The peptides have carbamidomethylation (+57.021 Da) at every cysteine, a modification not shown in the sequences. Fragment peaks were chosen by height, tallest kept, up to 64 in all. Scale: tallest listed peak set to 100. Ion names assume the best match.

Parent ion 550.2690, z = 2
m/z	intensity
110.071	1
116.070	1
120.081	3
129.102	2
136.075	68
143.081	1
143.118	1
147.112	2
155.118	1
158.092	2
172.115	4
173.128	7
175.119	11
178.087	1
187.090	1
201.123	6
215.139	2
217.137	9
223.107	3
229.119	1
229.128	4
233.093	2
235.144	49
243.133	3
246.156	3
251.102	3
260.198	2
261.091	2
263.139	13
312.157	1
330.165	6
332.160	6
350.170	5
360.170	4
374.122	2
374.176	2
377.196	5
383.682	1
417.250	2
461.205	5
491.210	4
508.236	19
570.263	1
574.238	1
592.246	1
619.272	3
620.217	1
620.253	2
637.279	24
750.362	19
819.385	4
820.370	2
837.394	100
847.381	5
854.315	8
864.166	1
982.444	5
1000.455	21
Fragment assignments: y1 at 175.119, y2 at 246.156, y3 at 377.196, y4 at 508.236, y5 at 637.279, y6 at 750.362, y7 at 837.394, y8 at 1000.455, b2 at 263.139, b3 at 350.170, y1-NH3 at 158.092, y2-NH3 at 229.128, y3-NH3 at 360.170, y4-NH3 at 491.210, y5-H2O at 619.272, y5-NH3 at 620.253, y7-H2O at 819.385, y7-NH3 at 820.370, y8-H2O at 982.444, b3-H2O at 332.160, a2 at 235.144, int(SL-CO) at 173.128, int(SL) at 201.123, int(LE-CO) at 215.139, int(YS-CO) at 223.107, int(EM-CO) at 233.093, int(LE) at 243.133, int(YS) at 251.102, int(EM) at 261.091, int(SLE-H2O) at 312.157, int(SLE) at 330.165, int(LEM) at 374.176, int(SLEM) at 461.205, Y immonium at 136.075
Top candidate: VYSLEMMAR (confidence 99%)
Modifications: none | Elemental formula: C47H78N12O14S2 | Cleavages seen: 8 of 8 | Protein: Ras and Rab interactor 3 (RIN3, Q8TB24) | Species: Homo sapiens | Neutral mass: 1098.523 Da

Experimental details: Sampled organism(s): Homo sapiens. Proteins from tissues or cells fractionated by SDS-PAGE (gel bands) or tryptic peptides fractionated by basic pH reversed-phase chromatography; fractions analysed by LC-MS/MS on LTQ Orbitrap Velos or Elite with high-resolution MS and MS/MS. Recorded for this sample: clinical group: histologically normal; time: adult; material: CD8+ T cells; extract: basic reversed-phase peptide fractionation; method: basic reversed-phase fractionation, LTQ Orbitrap Elite; fraction: 19. The proteins underwent trypsin digestion. The experiment used HCD for fragmentation.